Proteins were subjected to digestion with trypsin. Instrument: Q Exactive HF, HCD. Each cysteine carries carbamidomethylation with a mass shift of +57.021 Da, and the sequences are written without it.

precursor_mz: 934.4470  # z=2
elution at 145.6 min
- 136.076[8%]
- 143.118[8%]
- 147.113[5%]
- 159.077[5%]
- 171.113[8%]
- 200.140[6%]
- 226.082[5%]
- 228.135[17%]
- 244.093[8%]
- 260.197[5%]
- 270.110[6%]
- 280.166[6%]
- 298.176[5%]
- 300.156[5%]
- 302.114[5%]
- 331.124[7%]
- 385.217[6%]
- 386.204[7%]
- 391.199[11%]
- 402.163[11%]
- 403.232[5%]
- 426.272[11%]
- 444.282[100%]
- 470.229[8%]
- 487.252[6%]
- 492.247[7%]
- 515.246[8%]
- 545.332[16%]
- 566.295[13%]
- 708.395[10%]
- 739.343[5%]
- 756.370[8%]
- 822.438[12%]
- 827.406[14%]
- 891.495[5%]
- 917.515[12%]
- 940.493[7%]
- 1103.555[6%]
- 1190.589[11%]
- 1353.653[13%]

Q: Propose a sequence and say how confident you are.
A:
  ASENIYSYLAW[+3.9949]YQQK | 90%

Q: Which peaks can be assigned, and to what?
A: 147.113 [y1], 403.232 [y3], 566.295 [y4], 756.370 [y5], 827.406 [y6], 940.493 [y7], 1103.555 [y8], 1190.589 [y9], 1353.653 [y10], 159.077 [b2], 402.163 [b4], 515.246 [b5], 386.204 [y3-NH3], 739.343 [y5-NH3], 270.110 [b3-H2O], 487.252 [a5], 331.124 [internal SEN], 391.199 [internal NIY], 136.076 [Y immonium]

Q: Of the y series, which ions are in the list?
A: y1, y3, y4, y5, y6, y7, y8, y9 and y10.

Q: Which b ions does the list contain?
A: b2, b4 and b5.